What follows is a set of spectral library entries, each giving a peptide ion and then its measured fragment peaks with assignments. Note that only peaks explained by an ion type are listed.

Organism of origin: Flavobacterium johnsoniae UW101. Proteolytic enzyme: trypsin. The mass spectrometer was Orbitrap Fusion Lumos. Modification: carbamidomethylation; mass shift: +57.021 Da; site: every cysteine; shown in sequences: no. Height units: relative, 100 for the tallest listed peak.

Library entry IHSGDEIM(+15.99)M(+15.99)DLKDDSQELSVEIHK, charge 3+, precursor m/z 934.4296
(223.154, 23) a2;
(225.097, 18) HS internal;
(251.149, 100) b2;
(260.086, 7) SGD internal;
(266.159, 40) y2-H2O;
(284.170, 44) y2;
(338.181, 12) b3;
(389.127, 9) SGDE internal;
(397.145, 7) HSGD internal;
(397.254, 15) y3;
(508.284, 7) y4-H2O;
(510.229, 7) b5;
(526.295, 8) y4;
(621.258, 7) b6-H2O;
(639.270, 16) b6;
(712.395, 13) y6;
(752.353, 15) b7;
(825.477, 7) y7;
(954.520, 7) y8;
(1097.453, 10) b10-CH4SO;
(1161.445, 9) b10;
(1284.637, 8) y11;
(1399.656, 15) y12;
(1527.755, 8) y13
ID confidence: secure, 99%

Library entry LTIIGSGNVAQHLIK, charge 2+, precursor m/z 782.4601
(147.112, 10) y1;
(187.143, 31) a2;
(197.127, 32) b2-H2O;
(215.138, 48) b2;
(251.149, 13) HL internal;
(260.195, 9) y2;
(310.211, 88) b3-H2O;
(328.221, 9) b3;
(337.160, 8) AQH internal;
(364.232, 7) HLI internal;
(373.279, 8) y3;
(450.244, 10) AQHL internal;
(510.337, 32) y4;
(618.853, 6) y12^2;
(621.371, 7) y5-NH3;
(638.395, 12) y5;
(709.431, 27) y6;
(808.499, 8) y7;
(922.542, 6) y8;
(979.559, 16) y9;
(1066.593, 19) y10;
(1105.603, 10) y11-H2O;
(1106.594, 10) y11-NH3;
(1123.613, 100) y11;
(1236.697, 34) y12;
(1349.780, 6) y13
ID confidence: secure, 99%

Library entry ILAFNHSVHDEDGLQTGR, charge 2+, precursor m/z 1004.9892
(175.117, 7) y1;
(199.179, 14) a2;
(225.097, 7) HS internal;
(227.174, 27) b2;
(232.139, 8) y2;
(252.108, 7) NH internal;
(298.211, 21) b3;
(333.186, 8) y3;
(461.244, 6) y4;
(564.254, 5) y10^2;
(631.348, 100) y6;
(657.306, 6) y12^2;
(668.384, 9) a6;
(696.377, 9) b6;
(716.828, 7) y13-H2O^2;
(725.833, 12) y13^2;
(746.375, 16) y7;
(765.399, 6) b7-H2O;
(783.410, 11) b7;
(864.467, 6) b8-H2O;
(875.416, 45) y8;
(882.479, 5) b8;
(883.395, 6) y16-NH3^2;
(891.906, 9) y16^2;
(948.445, 5) y17^2;
(990.441, 34) y9;
(996.481, 10) prec-NH3^2;
(1110.482, 6) y10-NH3;
(1127.500, 68) y10;
(1226.566, 38) y11;
(1295.587, 8) y12-H2O;
(1313.599, 55) y12;
(1378.624, 6) b12;
(1450.657, 17) y13;
(1564.702, 10) y14
ID confidence: secure, 99%

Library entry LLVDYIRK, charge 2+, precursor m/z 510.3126
(129.101, 12) y1-H2O;
(130.085, 6) y1-NH3;
(136.075, 4) Y immonium;
(147.112, 10) y1;
(199.179, 65) a2;
(227.174, 37) b2;
(303.213, 4) y2;
(397.230, 10) y6^2;
(416.296, 5) y3;
(453.772, 9) y7^2;
(579.358, 34) y4;
(677.361, 4) y5-NH3;
(694.384, 60) y5;
(776.427, 5) y6-NH3;
(793.451, 100) y6;
(906.533, 17) y7
ID confidence: secure, 99%